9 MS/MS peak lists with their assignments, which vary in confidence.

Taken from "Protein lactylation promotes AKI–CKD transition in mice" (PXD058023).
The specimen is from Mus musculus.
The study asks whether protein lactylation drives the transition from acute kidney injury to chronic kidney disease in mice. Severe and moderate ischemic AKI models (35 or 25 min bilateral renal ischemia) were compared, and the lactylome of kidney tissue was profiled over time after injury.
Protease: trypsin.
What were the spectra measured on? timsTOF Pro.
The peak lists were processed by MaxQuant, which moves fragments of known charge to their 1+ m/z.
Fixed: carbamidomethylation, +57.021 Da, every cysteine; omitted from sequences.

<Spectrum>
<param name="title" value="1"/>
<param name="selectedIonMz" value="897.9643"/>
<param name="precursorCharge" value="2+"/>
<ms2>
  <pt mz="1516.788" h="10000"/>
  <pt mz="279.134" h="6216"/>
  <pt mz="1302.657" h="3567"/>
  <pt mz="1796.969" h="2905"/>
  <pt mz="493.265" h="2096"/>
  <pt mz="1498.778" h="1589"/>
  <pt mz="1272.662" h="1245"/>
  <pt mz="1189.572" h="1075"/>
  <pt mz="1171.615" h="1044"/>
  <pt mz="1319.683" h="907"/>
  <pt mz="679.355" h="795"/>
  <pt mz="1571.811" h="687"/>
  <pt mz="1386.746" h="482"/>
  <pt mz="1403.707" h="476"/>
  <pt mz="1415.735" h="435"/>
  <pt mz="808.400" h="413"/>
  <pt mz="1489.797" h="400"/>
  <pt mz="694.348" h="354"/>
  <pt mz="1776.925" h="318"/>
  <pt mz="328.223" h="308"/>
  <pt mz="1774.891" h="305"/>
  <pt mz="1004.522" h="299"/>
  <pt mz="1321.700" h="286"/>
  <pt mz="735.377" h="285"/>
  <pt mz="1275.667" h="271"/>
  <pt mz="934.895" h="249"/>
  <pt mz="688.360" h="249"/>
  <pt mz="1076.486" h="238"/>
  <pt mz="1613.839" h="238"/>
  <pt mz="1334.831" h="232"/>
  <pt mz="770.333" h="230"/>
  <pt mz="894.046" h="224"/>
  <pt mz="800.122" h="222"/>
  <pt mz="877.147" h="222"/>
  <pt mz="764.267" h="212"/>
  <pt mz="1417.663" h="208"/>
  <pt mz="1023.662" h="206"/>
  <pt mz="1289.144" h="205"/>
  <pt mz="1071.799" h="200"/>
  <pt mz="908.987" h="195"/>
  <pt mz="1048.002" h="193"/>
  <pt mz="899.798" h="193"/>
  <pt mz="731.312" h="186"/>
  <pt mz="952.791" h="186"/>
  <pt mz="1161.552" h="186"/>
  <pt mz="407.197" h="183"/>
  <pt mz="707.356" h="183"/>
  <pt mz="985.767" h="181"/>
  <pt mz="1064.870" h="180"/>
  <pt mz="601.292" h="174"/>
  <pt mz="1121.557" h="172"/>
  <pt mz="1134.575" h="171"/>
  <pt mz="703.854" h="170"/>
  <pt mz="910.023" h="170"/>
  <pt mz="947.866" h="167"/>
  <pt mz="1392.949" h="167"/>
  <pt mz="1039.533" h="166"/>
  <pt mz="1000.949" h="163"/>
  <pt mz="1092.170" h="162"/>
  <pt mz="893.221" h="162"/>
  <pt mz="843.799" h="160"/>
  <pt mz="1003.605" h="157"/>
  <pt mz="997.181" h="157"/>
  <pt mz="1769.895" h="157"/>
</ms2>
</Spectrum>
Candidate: MLTPAFHYDILK(+86.04)PY (confidence 40%)
Peak assignments:
  279.134 y2
  493.265 y3
  1134.575 y8
  1076.486 b9
  1189.572 b10
  1302.657 b11
  1516.788 b12
  1613.839 b13
  1498.778 b12-H2O
  328.223 internal LK(+86.04)
  731.312 internal PAFHYD

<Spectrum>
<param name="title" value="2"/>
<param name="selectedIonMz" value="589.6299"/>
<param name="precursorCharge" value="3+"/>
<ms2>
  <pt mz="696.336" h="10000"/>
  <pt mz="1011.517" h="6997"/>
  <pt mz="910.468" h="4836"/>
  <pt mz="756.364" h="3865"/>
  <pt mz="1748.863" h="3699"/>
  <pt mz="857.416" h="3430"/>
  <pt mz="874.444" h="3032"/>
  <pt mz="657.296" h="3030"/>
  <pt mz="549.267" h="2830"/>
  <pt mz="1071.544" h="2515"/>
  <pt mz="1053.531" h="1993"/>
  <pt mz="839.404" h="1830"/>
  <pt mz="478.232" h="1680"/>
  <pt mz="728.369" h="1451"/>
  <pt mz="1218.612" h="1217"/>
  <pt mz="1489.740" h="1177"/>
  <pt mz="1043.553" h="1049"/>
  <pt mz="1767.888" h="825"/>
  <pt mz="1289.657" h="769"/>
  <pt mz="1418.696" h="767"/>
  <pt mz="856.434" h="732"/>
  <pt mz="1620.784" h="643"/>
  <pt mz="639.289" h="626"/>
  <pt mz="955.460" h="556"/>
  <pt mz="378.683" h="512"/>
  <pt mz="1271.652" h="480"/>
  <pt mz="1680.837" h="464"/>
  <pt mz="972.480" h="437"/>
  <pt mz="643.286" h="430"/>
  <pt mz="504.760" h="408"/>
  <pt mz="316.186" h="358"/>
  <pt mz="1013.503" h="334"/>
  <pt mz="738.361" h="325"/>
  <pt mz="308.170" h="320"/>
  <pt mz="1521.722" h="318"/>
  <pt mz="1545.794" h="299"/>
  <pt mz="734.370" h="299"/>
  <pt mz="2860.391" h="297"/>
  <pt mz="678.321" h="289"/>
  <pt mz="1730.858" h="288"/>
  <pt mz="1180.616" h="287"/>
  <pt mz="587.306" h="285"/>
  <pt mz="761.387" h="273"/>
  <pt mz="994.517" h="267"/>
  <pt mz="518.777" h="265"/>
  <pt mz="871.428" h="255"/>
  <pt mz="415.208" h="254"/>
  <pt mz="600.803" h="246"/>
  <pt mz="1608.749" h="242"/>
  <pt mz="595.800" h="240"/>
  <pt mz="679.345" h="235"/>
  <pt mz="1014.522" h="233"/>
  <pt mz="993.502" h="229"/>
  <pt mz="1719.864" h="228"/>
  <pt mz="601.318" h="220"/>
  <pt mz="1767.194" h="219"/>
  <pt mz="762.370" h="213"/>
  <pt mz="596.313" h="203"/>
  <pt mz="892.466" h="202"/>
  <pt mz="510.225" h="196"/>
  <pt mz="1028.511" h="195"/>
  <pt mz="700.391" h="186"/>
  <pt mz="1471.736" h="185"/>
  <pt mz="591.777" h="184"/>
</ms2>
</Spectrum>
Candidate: GIHDSFVTK(+86.04)FAEAMK (confidence 90%)
Calculated monoisotopic mass: 1765.8709 Da
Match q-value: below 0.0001
Peak assignments:
  478.232 y4
  549.267 y5
  696.336 y6
  910.468 y7
  1011.517 y8
  308.170 b3
  510.225 b5
  657.296 b6
  756.364 b7
  378.683 b7^2
  857.416 b8
  1071.544 b9
  1218.612 b10
  1289.657 b11
  1418.696 b12
  1489.740 b13
  1620.784 b14
  678.321 y6-H2O
  892.466 y7-H2O
  993.502 y8-H2O
  639.289 b6-H2O
  738.361 b7-H2O
  839.404 b8-H2O
  1053.531 b9-H2O
  600.803 b10-H2O^2
  1271.652 b11-H2O
  1471.736 b13-H2O
  728.369 a7
  1043.553 a9
  316.186 internal TK(+86.04)

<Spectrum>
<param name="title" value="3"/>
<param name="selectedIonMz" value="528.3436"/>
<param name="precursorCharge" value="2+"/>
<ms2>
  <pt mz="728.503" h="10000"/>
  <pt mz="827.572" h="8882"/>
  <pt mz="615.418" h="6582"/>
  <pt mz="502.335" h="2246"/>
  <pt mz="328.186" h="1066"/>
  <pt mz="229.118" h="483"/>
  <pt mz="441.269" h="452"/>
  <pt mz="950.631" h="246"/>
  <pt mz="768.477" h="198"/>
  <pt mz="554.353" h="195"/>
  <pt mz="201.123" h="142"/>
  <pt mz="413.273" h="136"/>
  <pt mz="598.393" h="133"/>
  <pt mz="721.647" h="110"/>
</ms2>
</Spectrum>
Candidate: DIVLLK(+86.04)LR (confidence 90%)
Calculated monoisotopic mass: 1054.6750 Da
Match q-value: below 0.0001
Peak assignments:
  502.335 y3
  615.418 y4
  728.503 y5
  827.572 y6
  229.118 b2
  328.186 b3
  441.269 b4
  554.353 b5
  768.477 b6
  598.393 y4-NH3
  201.123 a2
  413.273 a4

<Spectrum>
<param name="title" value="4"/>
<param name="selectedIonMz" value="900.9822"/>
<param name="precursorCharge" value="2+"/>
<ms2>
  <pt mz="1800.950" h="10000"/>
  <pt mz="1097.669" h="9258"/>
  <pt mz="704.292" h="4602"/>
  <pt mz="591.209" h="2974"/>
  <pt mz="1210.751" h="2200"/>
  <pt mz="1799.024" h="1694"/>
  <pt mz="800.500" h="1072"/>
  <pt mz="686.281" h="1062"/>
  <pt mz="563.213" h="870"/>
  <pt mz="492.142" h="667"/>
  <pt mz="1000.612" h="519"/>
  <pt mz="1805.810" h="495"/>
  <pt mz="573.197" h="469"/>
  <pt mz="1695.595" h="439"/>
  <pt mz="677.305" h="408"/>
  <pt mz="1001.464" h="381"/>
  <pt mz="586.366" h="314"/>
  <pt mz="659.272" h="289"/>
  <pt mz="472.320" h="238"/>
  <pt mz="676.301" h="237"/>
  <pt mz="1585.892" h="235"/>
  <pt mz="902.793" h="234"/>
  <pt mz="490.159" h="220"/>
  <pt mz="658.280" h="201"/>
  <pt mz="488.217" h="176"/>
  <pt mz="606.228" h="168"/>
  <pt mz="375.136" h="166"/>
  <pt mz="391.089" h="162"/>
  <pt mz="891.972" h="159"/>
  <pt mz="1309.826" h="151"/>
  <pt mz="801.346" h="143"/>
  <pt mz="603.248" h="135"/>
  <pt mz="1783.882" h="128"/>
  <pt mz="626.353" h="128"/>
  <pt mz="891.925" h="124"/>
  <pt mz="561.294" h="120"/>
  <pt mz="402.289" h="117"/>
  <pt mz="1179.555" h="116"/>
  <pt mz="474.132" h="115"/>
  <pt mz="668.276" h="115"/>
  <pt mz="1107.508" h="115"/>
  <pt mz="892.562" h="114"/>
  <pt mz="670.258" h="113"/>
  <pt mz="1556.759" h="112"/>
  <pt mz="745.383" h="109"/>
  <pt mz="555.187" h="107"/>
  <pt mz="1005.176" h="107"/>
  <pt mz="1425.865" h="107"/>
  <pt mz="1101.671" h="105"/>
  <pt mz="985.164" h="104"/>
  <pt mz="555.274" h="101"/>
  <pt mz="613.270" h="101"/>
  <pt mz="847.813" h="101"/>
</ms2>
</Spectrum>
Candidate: TDCDVLPTVK(+86.04)NAIIR (confidence 90%)
Calculated monoisotopic mass: 1799.9451 Da
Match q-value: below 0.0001
Peak assignments:
  472.320 y4
  586.366 y5
  800.500 y6
  1000.612 y8
  1097.669 y9
  1210.751 y10
  1309.826 y11
  492.142 b4
  591.209 b5
  704.292 b6
  801.346 b7
  1001.464 b9
  474.132 b4-H2O
  573.197 b5-H2O
  686.281 b6-H2O
  563.213 a5
  676.301 a6
  891.972 precursor-H2O^2
  1800.950 precursor
  375.136 internal CDV
  488.217 internal CDVL
  490.159 internal DCDV
  626.353 internal PTVK(+86.04)N

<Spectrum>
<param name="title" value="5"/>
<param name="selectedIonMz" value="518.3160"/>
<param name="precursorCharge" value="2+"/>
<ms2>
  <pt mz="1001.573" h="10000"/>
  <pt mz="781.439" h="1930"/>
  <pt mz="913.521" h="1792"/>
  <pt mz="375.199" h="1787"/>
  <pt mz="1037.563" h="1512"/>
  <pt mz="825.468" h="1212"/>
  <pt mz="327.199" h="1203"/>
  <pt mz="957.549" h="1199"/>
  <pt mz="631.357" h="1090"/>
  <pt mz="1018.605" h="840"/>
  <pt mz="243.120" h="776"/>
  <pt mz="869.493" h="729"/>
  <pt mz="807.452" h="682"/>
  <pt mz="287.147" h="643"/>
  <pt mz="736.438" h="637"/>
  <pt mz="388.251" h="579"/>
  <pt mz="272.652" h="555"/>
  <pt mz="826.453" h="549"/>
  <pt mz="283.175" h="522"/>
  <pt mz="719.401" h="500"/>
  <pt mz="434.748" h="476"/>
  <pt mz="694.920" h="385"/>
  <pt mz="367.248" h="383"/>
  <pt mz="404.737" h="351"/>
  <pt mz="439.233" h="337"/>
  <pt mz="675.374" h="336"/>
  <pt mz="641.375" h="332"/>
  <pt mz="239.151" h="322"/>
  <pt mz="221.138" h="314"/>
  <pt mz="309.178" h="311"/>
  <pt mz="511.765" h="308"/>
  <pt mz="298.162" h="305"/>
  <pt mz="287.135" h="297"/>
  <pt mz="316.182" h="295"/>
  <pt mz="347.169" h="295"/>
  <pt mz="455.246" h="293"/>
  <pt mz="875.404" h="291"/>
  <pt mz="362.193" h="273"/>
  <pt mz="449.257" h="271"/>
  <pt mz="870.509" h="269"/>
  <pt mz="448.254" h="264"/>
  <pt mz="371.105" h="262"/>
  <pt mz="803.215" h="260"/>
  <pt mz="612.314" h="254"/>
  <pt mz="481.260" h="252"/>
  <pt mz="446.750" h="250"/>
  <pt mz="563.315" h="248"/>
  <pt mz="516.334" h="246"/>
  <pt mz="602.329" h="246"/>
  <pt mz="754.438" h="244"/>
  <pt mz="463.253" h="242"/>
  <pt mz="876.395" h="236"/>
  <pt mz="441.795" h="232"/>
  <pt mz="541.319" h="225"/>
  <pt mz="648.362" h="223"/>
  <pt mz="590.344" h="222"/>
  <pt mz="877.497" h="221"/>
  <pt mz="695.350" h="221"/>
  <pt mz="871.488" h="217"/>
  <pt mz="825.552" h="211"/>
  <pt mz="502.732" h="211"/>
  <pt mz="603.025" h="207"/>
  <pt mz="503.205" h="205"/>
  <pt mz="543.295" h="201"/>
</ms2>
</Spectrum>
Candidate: not identified

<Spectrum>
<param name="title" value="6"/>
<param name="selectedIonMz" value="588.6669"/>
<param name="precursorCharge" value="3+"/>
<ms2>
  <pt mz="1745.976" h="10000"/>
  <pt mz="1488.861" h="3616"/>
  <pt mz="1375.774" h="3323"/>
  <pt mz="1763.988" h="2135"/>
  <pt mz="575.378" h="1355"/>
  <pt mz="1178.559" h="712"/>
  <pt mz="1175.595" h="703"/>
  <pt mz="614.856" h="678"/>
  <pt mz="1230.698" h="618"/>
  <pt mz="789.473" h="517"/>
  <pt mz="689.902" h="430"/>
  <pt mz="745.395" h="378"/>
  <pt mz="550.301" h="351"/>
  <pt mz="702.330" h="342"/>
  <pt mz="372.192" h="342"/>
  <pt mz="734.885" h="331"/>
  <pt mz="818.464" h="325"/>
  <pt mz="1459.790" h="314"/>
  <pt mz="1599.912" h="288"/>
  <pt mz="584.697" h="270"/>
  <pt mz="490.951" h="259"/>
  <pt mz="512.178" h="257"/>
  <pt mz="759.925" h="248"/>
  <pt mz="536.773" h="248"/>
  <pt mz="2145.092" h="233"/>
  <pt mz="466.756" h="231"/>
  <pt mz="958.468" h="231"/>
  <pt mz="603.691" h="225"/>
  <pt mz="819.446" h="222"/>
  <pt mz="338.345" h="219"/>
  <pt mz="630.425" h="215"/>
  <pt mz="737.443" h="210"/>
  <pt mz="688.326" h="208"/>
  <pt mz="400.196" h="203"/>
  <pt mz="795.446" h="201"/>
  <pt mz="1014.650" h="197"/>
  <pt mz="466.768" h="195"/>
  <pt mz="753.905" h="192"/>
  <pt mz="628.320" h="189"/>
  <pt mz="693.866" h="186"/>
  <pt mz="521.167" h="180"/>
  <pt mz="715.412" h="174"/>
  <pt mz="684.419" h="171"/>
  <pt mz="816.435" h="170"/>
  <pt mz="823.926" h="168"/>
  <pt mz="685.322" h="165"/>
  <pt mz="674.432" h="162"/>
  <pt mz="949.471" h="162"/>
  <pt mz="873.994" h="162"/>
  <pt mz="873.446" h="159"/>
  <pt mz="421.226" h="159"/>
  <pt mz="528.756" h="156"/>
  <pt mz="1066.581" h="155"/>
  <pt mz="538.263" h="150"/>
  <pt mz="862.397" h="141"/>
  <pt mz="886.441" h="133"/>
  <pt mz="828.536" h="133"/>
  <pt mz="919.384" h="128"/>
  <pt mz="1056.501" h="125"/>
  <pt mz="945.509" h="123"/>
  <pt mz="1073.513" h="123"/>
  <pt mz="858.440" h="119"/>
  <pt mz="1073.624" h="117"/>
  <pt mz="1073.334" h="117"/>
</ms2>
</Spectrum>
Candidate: QFLFRPWDVTK(+86.04)LK (confidence 70%) or QFLFRPWDVTKLK(+86.04) (confidence 15%)
The site of the modification is ambiguous.
Peak assignments under the best match:
  575.378 y4
  789.473 y6
  614.856 y9^2
  1375.774 y10
  1488.861 y11
  818.464 y12^2
  372.192 b3-NH3
  1073.513 b8-NH3
  536.773 b8-H2O^2
  1763.988 precursor

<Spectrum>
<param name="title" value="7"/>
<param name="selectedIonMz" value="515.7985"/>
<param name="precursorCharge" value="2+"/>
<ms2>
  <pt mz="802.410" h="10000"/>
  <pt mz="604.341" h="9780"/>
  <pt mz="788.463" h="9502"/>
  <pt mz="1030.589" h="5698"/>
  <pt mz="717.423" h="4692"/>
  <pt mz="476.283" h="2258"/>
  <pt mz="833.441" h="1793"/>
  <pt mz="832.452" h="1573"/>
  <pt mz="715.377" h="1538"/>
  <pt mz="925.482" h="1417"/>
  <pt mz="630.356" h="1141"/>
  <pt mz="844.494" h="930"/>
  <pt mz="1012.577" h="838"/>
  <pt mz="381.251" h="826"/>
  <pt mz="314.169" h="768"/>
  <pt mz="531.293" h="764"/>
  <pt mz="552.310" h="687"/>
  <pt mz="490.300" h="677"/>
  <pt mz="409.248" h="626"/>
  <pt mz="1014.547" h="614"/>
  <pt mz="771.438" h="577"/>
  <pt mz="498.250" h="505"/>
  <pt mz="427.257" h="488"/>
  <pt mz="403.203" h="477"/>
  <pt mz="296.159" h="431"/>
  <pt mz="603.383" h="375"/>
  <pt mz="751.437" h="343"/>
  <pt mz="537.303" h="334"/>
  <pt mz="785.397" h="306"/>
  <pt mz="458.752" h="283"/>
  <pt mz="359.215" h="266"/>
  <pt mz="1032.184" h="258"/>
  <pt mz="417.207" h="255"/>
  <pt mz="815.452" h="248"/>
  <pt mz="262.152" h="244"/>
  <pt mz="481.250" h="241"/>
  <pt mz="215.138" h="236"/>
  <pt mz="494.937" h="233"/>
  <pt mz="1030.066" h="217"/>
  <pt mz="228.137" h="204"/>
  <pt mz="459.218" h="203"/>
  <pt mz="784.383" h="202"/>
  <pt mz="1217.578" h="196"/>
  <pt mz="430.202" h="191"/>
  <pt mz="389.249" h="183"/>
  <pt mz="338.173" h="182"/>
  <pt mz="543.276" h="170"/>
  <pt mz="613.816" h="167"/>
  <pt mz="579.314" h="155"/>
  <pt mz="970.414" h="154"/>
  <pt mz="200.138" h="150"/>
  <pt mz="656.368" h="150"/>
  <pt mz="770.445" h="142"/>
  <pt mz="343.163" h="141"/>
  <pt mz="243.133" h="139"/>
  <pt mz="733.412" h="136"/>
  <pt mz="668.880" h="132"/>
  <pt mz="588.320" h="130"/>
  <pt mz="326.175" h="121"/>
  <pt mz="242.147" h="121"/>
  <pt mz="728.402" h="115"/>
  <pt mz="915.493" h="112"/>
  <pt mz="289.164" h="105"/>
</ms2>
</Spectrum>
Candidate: EIAIQK(+86.04)SR (confidence 90%)
Calculated monoisotopic mass: 1029.5819 Da
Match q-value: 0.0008
Peak assignments:
  262.152 y2
  476.283 y3
  604.341 y4
  717.423 y5
  359.215 y5^2
  788.463 y6
  243.133 b2
  314.169 b3
  427.257 b4
  770.445 y6-H2O
  771.438 y6-NH3
  296.159 b3-H2O
  409.248 b4-H2O
  537.303 b5-H2O
  751.437 b6-H2O
  215.138 a2
  1030.589 precursor
  242.147 internal IQ

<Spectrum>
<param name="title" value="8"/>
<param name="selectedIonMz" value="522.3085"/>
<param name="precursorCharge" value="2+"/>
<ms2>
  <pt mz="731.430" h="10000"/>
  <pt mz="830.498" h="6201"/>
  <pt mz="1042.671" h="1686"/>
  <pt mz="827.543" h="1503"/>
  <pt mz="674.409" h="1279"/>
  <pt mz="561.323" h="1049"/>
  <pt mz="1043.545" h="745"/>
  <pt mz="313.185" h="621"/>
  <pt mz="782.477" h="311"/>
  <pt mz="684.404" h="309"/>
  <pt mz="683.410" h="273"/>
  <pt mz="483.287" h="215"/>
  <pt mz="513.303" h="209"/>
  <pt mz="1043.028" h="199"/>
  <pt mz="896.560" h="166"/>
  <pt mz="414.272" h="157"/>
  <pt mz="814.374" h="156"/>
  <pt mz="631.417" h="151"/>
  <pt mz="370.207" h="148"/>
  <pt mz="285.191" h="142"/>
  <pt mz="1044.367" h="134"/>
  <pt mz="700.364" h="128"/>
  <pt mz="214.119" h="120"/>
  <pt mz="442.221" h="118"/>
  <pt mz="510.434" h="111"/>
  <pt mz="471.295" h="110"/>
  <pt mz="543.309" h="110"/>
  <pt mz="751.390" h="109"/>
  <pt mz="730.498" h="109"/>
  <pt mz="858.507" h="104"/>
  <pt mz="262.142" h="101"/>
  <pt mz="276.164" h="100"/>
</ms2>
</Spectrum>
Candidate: GGVVGIK(+72.02)VDK (confidence 90%)
Calculated monoisotopic mass: 1042.6023 Da
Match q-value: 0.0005
Peak assignments:
  262.142 y2
  561.323 y4
  674.409 y5
  731.430 y6
  830.498 y7
  214.119 b3
  313.185 b4
  370.207 b5
  483.287 b6
  683.410 b7
  782.477 b8
  543.309 y4-H2O
  285.191 a4
  513.303 precursor-H2O^2

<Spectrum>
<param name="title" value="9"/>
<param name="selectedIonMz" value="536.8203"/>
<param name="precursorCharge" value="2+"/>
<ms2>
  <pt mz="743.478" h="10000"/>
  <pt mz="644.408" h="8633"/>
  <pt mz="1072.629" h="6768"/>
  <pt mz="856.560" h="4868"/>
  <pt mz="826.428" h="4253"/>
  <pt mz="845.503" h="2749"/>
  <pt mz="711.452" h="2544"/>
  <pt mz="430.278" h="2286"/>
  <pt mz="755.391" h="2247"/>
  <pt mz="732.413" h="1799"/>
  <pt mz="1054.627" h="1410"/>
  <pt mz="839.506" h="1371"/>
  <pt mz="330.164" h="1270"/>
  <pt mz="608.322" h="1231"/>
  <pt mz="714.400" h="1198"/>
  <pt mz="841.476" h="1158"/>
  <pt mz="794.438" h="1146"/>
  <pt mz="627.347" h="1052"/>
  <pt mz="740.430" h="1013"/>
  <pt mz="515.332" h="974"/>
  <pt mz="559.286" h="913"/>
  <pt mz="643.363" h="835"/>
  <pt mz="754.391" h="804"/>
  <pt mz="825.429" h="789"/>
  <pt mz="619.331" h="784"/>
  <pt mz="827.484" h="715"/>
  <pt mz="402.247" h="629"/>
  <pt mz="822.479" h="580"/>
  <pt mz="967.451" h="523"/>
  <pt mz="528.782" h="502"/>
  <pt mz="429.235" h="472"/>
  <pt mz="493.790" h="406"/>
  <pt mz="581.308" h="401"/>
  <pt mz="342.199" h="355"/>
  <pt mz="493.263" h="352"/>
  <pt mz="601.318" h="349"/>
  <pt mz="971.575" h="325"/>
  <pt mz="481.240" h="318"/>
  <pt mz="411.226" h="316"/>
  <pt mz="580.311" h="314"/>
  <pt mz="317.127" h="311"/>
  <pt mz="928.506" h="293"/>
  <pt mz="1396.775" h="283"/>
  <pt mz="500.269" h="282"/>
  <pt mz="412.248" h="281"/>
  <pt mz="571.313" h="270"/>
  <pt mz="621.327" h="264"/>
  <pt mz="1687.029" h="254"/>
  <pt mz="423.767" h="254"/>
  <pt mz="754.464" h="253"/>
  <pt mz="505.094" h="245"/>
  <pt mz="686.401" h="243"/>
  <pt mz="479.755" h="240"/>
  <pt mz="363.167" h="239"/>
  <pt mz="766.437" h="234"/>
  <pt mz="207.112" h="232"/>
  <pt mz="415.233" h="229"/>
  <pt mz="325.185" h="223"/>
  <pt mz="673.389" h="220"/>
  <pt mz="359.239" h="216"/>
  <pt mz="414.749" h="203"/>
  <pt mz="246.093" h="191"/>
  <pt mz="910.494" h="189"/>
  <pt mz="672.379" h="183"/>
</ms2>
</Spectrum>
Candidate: TDIVK(+86.04)AIAR (confidence 90%)
Calculated monoisotopic mass: 1071.6288 Da
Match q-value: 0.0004
Peak assignments:
  359.239 y3
  430.278 y4
  644.408 y5
  743.478 y6
  856.560 y7
  971.575 y8
  330.164 b3
  429.235 b4
  643.363 b5
  714.400 b6
  827.484 b7
  411.226 b4-H2O
  1072.629 precursor